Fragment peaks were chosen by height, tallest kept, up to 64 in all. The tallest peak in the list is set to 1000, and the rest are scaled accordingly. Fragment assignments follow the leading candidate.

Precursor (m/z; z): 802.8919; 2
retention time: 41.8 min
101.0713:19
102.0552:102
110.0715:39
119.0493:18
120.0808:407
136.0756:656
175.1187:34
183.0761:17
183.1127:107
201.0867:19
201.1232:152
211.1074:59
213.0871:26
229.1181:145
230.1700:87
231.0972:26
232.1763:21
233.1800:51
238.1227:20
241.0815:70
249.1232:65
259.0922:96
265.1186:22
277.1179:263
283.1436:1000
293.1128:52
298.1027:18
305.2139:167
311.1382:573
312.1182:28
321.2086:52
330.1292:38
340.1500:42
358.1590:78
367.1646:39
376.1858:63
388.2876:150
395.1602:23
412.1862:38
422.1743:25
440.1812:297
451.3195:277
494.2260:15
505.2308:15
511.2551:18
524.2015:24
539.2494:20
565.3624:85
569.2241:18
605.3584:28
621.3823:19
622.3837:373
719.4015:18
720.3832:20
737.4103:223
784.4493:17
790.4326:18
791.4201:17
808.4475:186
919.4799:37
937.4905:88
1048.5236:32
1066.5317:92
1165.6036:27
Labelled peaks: 102.0552 (immonium E), 120.0808 (immonium F), 136.0756 (immonium Y), 183.0761 (int EA-H2O), 201.0867 (int EA), 201.1232 (int EV-CO), 211.1074 (int EV-H2O), 229.1181 (int EV), 231.0972 (int EE-CO), 241.0815 (int EE-H2O), 249.1232 (int FE-CO), 259.0922 (int EE), 277.1179 (int FE), 283.1436 (a2), 305.2139 (tag ion), 311.1382 (b2), 312.1182 (int EEA-H2O), 330.1292 (int EEA), 340.1500 (int EVE-H2O), 358.1590 (int EVE), 376.1858 (int FEV), 412.1862 (a3), 422.1743 (b3-H2O), 440.1812 (b3), 451.3195 (y1), 505.2308 (int FEVE), 511.2551 (a4), 539.2494 (b4), 565.3624 (y2), 605.3584 (y3-NH3), 622.3837 (y3), 719.4015 (y4-H2O), 720.3832 (y4-NH3), 737.4103 (y4), 790.4326 (y5-H2O), 791.4201 (y5-NH3), 808.4475 (y5), 919.4799 (y6-H2O), 937.4905 (y6), 1048.5236 (y7-H2O), 1066.5317 (y7), 1165.6036 (y8)
First choice: YFEVEEADGNK[TMTpro]
Probability correct: 0.99
Elemental formula: C65[13C]7H106N14[15N]2O25
Calculated mass: 1603.7691 Da
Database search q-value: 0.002
Order not shown by the fragments: Y1-F2

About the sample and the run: The sample is from Homo sapiens. Recorded for this sample: strain: PC3; fraction: 18. The digesting enzyme was trypsin. Precursors were fragmented using HCD; instrument: Q Exactive.